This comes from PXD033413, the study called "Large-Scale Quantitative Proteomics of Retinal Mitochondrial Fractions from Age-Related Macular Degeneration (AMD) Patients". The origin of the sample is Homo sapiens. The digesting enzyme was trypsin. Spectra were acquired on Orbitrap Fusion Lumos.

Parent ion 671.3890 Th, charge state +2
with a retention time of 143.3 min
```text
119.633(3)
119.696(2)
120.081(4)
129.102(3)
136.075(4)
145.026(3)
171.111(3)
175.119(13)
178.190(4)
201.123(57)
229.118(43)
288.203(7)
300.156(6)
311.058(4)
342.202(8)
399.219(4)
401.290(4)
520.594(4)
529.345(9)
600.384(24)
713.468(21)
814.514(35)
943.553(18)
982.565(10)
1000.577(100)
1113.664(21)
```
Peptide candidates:
* DLLGETLAQLIR (prob. 0.99)
Chemical formula: C59H104N16O19; Calculated mass: 1340.7664 Da; Precursor mass error: -2.2 ppm; Explained intensity: 92%; Species: Homo sapiens
Ion assignments:
internal-LG	171.111
y(1)	175.119
a(2)	201.123
b(2)	229.118
y(2)	288.203
internal-LGE	300.156
b(3)	342.202
b(4)	399.219
y(3)	401.290
y(4)	529.345
y(5)	600.384
y(6)	713.468
y(7)	814.514
y(8)	943.553
y(9)-H2O	982.565
y(9)	1000.577
y(10)	1113.664